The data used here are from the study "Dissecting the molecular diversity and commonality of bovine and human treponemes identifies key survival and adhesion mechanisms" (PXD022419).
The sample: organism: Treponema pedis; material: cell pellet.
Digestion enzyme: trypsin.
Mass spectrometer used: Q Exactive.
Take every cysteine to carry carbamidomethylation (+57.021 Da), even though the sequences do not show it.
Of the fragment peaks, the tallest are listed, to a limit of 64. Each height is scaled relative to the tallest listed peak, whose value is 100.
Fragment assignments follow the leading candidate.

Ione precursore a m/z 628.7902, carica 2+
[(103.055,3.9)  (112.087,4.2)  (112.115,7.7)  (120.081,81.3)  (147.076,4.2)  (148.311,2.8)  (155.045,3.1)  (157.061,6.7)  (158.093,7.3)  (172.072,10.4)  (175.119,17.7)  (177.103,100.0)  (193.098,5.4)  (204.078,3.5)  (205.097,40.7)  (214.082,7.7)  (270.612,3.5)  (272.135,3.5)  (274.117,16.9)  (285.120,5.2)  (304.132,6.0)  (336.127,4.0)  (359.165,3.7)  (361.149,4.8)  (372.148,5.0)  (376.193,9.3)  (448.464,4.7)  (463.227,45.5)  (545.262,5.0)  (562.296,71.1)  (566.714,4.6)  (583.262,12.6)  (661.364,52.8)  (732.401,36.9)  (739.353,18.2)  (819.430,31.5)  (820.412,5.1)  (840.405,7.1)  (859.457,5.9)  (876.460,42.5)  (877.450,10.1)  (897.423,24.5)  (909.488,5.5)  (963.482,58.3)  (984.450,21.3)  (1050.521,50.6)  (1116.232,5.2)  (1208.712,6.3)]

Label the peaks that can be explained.
175.119 [y1]; 583.262 [y4]; 739.353 [y6]; 840.405 [y7]; 897.423 [y8]; 984.450 [y9]; 172.072 [b2]; 158.093 [y1-NH3]; 155.045 [b2-NH3]; 112.087 [immonium R-NH3]; 120.081 [immonium F]

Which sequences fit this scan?
GNTSGTGVCFTR (confidence 0.99)

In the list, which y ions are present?
y1, y4, y6, y7, y8 and y9.

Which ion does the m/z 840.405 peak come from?
Peak at m/z 840.405, assigned y7: the last 7 residues (TGVCFTR), charge 1+.

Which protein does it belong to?
Pyruvate, phosphate dikinase (ppdK, S6A7V9, Treponema pedis), residues 263 to 274.